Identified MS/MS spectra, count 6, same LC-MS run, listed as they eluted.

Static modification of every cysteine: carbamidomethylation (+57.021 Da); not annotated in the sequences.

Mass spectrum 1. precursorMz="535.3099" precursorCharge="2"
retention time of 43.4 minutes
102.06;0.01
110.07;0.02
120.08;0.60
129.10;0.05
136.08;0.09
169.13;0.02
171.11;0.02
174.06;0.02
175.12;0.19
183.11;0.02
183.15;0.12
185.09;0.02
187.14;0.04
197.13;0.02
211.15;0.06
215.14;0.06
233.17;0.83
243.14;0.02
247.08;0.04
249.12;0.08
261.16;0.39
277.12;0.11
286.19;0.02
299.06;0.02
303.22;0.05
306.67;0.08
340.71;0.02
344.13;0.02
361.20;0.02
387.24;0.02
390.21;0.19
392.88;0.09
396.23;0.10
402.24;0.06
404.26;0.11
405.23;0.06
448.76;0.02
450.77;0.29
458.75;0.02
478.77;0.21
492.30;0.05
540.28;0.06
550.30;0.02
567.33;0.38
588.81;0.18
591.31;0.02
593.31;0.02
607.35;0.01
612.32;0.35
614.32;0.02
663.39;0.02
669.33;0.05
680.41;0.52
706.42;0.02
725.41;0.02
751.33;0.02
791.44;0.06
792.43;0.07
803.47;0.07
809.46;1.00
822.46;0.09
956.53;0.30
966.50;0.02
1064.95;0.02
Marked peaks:
imm(E): 102.06
imm(F): 120.08
imm(Y): 136.08
y_1: 175.12
int(EL-CO): 215.14
a_2: 233.17
int(EL): 243.14
int(FE-CO): 249.12
b_2: 261.16
int(FE): 277.12
y_2-NH3: 286.19
y_2: 303.22
y_5^2: 340.71
y_3-NH3: 387.24
b_3: 390.21
y_6-H2O^2: 396.23
y_3: 404.26
y_6^2: 405.23
y_7^2: 478.77
y_4-NH3: 550.30
y_4: 567.33
y_5-NH3: 663.39
y_5: 680.41
y_6-H2O: 791.44
y_6-NH3: 792.43
y_6: 809.46
y_7: 956.53
Match: LFELYTKR
Reliability: 0.99
Modified residues: none
Elemental formula: C51H80N12O13
Matched intensity: 73%
Source protein: Putative E3 ubiquitin-protein ligase UBR7 (UBR7, Q8N806)
Location: 88-95
Taxon: Homo sapiens

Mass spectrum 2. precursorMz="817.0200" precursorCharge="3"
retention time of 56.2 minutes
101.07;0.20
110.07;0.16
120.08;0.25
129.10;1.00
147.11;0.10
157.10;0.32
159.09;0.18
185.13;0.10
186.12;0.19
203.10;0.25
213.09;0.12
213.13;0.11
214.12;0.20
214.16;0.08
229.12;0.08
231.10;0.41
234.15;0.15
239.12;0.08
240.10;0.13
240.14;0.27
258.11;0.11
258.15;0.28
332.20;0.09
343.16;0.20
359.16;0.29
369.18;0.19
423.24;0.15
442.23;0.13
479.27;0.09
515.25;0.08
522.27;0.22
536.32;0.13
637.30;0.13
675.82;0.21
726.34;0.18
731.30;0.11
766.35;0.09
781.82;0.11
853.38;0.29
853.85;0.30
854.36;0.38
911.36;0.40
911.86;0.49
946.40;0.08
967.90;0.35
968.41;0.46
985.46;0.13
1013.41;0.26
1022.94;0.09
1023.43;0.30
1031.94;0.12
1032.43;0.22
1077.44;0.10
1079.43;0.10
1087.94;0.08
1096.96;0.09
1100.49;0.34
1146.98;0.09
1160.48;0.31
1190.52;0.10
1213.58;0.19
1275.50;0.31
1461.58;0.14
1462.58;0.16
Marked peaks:
imm(Q): 101.07
imm(F): 120.08
a_2: 129.10
y_1: 147.11
b_2: 157.10
imm(W): 159.09
int(TE-CO): 203.10
int(TE-H2O): 213.09
int(LD): 229.12
int(TE): 231.10
y_2: 234.15
int(EQ-H2O): 240.10
b_3-H2O: 240.14
int(EQ): 258.11
b_3: 258.15
int(TEQ): 359.16
b_4-H2O: 369.18
b_5: 515.25
y_4: 522.27
y_5: 637.30
y_11^2: 731.30
y_6: 766.35
y_12^2: 781.82
y_7: 853.38
y_14^2: 853.85
y_15^2: 911.36
y_15^2+i: 911.86
y_16^2: 967.90
y_16^2+i: 968.41
y_8: 1013.41
y_17-H2O^2: 1022.94
y_17-NH3^2: 1023.43
y_17^2: 1031.94
y_17^2+i: 1032.43
y_18-NH3^2: 1087.94
y_19^2: 1146.98
y_9: 1160.48
y_10: 1275.50
y_11: 1461.58
y_11+i: 1462.58
Match: GVTEQLDGSTWDFCSEDCKSK
Reliability: 0.99
Modified residues: only the fixed ones
Elemental formula: C101H153N27O40S2
Matched intensity: 72%
Source protein: Zinc finger MYM-type protein 3 (ZMYM3, Q14202)
Location: 689-709
Taxon: Homo sapiens

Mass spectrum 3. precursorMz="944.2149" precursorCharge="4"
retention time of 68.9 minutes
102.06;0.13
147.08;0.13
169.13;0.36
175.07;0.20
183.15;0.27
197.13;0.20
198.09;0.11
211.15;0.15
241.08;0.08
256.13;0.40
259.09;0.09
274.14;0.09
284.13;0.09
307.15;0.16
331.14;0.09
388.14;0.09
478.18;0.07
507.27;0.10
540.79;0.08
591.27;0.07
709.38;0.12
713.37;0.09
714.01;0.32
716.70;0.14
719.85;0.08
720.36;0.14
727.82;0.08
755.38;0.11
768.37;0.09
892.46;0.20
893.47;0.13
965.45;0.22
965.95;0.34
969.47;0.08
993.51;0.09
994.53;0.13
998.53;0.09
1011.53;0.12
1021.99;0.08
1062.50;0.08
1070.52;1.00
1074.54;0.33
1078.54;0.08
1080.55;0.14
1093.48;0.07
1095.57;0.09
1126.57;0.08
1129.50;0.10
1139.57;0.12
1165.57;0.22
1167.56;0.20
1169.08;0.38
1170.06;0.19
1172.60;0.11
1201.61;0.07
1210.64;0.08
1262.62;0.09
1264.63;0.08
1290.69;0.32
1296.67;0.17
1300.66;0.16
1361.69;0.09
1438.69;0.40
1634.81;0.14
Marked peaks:
imm(E): 102.06
a_2: 147.08
int(PV-CO): 169.13
b_2: 175.07
int(PI-CO): 183.15
int(PV): 197.13
int(PI): 211.15
int(EE-H2O): 241.08
b_3-H2O: 256.13
int(EE): 259.09
b_3: 274.14
int(DAP): 284.13
y_2: 307.15
y_4: 507.27
y_18^3: 714.01
b_15^2: 719.85
y_6: 755.38
b_16^2: 768.37
y_16^2: 965.45
y_16^2+i: 965.95
b_10: 993.51
y_8: 1011.53
y_17^2: 1021.99
y_18^2: 1070.52
y_9: 1126.57
y_32^3: 1167.56
b_15: 1438.69
b_17: 1634.81
Match: SSVSDAPVHITASGEPVPISEESEELDQKTFSICK
Reliability: 0.90
Modified residues: only the fixed ones
Elemental formula: C161H257N41O61S
Matched intensity: 55%
Source protein: Chromodomain-helicase-DNA-binding protein 1 (CHD1, O14646)
Location: 1384-1418
Taxon: Homo sapiens

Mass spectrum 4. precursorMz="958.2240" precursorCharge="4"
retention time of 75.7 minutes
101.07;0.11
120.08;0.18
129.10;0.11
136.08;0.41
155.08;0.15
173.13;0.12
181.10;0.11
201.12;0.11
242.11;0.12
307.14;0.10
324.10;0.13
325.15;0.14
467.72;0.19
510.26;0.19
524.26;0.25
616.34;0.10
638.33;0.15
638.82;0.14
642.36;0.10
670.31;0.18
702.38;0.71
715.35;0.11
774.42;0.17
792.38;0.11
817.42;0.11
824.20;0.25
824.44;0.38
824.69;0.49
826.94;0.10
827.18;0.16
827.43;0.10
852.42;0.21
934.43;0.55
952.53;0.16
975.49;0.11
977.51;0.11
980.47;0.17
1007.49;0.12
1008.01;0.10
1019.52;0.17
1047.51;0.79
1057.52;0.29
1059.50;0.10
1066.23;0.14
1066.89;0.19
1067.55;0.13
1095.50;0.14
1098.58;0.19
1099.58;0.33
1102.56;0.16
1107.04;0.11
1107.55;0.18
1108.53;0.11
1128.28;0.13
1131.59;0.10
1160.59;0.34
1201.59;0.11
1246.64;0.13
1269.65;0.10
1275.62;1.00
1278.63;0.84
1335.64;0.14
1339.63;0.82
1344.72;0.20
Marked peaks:
imm(Q): 101.07
imm(F): 120.08
y_1-H2O: 129.10
imm(Y): 136.08
int(PG): 155.08
int(TV-CO): 173.13
int(TV): 201.12
int(PGS): 242.11
b_2: 324.10
b_8^2: 467.72
b_9^2: 524.26
y_11^2: 670.31
y_6: 702.38
b_13^2: 715.35
y_7: 817.42
y_23^3: 852.42
b_8: 934.43
y_8: 980.47
b_9: 1047.51
y_18^2: 1057.52
y_9: 1095.50
y_19^2: 1107.04
y_19^2+i: 1107.55
b_10: 1160.59
b_11: 1275.62
y_24^2: 1335.64
y_11: 1339.63
Match: YCVRPNSGIIDPGSTVTVSVM(ox)LQPFDYDPNEKSK
Reliability: 0.90
Modified residues: oxidation on M21
Elemental formula: C167H261N43O56S2
Matched intensity: 54%
Source protein: Vesicle-associated membrane protein-associated protein A (VAPA, Q9P0L0)
Location: 59-92
Taxon: Homo sapiens

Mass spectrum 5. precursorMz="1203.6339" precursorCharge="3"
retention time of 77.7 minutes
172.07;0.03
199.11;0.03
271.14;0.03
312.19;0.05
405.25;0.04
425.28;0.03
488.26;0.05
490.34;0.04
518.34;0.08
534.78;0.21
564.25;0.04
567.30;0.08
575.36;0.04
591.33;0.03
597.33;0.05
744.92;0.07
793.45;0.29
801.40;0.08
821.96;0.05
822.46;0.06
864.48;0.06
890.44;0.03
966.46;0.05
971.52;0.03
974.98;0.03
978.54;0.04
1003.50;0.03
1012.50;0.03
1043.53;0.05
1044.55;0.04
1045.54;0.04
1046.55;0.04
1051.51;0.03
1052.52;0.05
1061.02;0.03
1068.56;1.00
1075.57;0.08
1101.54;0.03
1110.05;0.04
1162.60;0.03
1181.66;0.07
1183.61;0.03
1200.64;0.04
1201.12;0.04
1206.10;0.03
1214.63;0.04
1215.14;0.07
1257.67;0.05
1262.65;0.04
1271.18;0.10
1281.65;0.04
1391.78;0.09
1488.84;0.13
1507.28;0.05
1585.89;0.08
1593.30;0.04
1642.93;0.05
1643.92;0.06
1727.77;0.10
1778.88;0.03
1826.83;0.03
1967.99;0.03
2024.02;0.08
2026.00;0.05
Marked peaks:
b_2: 199.11
b_3: 312.19
int(PPPL): 405.25
b_4: 425.28
y_5: 488.26
int(PPPLI): 518.34
y_11^2: 534.78
int(PPLIPG): 575.36
y_12^2: 591.33
b_6: 597.33
y_15^2: 744.92
y_16^2: 793.45
y_8: 801.40
y_17^2: 821.96
y_17^2+i: 822.46
y_10: 971.52
b_19-H2O^2: 974.98
b_10: 978.54
b_20-H2O^2: 1003.50
b_20^2: 1012.50
b_21-NH3^2: 1052.52
b_21^2: 1061.02
y_11: 1068.56
y_12: 1181.66
b_24-NH3^2: 1206.10
b_24^2: 1214.63
b_24^2+i: 1215.14
b_25-NH3^2: 1262.65
b_25^2: 1271.18
y_14: 1391.78
y_15: 1488.84
y_16: 1585.89
y_17: 1642.93
b_17: 1778.88
b_20: 2024.02
Match: TPLLGDGPRAPFNQEGQSTGPPPLIPGLGQQGAQGR
Reliability: 0.90
Modified residues: none
Elemental formula: C157H250N48O50
Matched intensity: 71%
Source protein: pre-mRNA 3' end processing protein WDR33 (WDR33, Q9C0J8)
Location: 907-942
Taxon: Homo sapiens

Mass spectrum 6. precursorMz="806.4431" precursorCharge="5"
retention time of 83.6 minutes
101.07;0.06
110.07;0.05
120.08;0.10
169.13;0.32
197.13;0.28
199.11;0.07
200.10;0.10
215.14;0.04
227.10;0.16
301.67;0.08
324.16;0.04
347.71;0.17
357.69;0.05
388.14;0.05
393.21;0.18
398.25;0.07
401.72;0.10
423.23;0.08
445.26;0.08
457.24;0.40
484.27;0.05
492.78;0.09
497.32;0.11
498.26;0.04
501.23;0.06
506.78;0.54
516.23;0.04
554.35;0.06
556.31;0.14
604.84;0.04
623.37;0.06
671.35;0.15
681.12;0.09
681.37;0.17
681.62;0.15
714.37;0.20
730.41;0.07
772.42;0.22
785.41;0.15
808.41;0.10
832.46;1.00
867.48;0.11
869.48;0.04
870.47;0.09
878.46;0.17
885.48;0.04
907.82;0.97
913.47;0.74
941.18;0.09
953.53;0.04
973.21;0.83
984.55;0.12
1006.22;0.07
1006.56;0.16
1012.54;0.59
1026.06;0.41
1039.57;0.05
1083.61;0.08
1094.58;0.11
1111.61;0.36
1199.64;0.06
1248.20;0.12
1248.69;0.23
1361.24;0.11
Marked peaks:
imm(Q): 101.07
imm(H): 110.07
imm(F): 120.08
int(VP-CO): 169.13
int(VP): 197.13
int(PE-CO): 199.11
int(AQ): 200.10
int(PE): 227.10
y_5^2: 301.67
int(PEP): 324.16
b_6^2: 357.69
b_7^2: 393.21
b_3: 398.25
int(PVPE): 423.23
int(PPLH): 445.26
b_8^2: 457.24
b_4: 497.32
b_9-NH3^2: 498.26
b_9^2: 506.78
b_5: 554.35
b_10^2: 556.31
b_11^2: 604.84
int(PEPPLH): 671.35
b_6: 714.37
y_14^2: 772.42
b_7: 785.41
y_23^3: 832.46
y_16^2: 878.46
a_8: 885.48
y_25^3: 907.82
b_8: 913.47
y_27^3: 973.21
a_9: 984.55
y_28^3: 1006.22
y_28^3+i: 1006.56
b_9: 1012.54
y_19^2: 1026.06
a_10: 1083.61
y_20^2: 1094.58
b_10: 1111.61
y_25^2: 1361.24
Match: RLQVGCAQVVPVPEPPLHPVVPDLPSSVVFPDREAAR
Reliability: 0.90
Modified residues: only the fixed ones
Elemental formula: C181H291N51O51S
Matched intensity: 82%
Source protein: UMP-CMP kinase 2, mitochondrial (CMPK2, Q5EBM0)
Location: 184-220
Taxon: Homo sapiens

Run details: The sample was obtained from Homo sapiens. Sample details: extract: whole proteome; method: triplex SILAC (light/medium/heavy), basic reversed-phase fractionation, Q Exactive; silac mix: light DMSO, medium lenalidomide 1 uM, heavy lenalidomide 10 uM; fraction: 21. The protease here was trypsin. Spectra were acquired by HCD fragmentation.